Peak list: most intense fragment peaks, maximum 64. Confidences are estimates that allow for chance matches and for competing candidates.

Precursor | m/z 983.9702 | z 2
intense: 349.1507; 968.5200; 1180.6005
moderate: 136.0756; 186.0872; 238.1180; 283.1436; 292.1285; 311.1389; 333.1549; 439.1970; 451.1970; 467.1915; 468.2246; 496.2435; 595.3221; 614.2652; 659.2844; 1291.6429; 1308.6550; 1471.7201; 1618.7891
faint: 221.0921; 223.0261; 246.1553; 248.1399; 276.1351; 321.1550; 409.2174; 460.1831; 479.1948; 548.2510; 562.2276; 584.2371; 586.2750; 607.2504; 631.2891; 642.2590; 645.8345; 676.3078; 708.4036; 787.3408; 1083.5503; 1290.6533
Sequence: YGQFYQPDPYLVSYRA (99%)
Modifications: none | Calculated mass: 1965.9261 Da | Cleavages seen: 11 of 15 | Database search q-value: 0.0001 | Source protein: Hydroxyacyl-CoA dehydrogenase (NVIE_010920, A0A060HP25)
Annotation:
136.0756: imm. Y
186.0872: int. GQ
221.0921: b2+
246.1553: y2+
248.1399: int. QF-CO
276.1351: int. QF
283.1436: int. FY-CO
292.1285: int. YQ
311.1389: int. FY
321.1550: a3+
333.1549: int. GQF
349.1507: b3+
409.2174: y3+
439.1970: int. QFY
479.1948: b4-NH3+
595.3221: y5+
631.2891: a5+
642.2590: b5-NH3+
659.2844: b5+
708.4036: y6+
787.3408: b6+
968.5200: y8+
1083.5503: y9+
1180.6005: y10+
1290.6533: y11-H2O+
1291.6429: y11-NH3+
1308.6550: y11+
1471.7201: y12+
1618.7891: y13+

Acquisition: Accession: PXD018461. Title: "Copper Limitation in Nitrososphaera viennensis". The biological source of the sample is Nitrososphaera viennensis EN76. Recorded for this sample: strain: EN76; material: cells; treatment: copper limitation (TETA chelator); time: 13 days; extract: TRIzol protein extract. Enzyme: trypsin. Analysis was carried out on Q Exactive Plus. Fragment m/z values are singly charged equivalents where a charge could be assigned, and as recorded otherwise.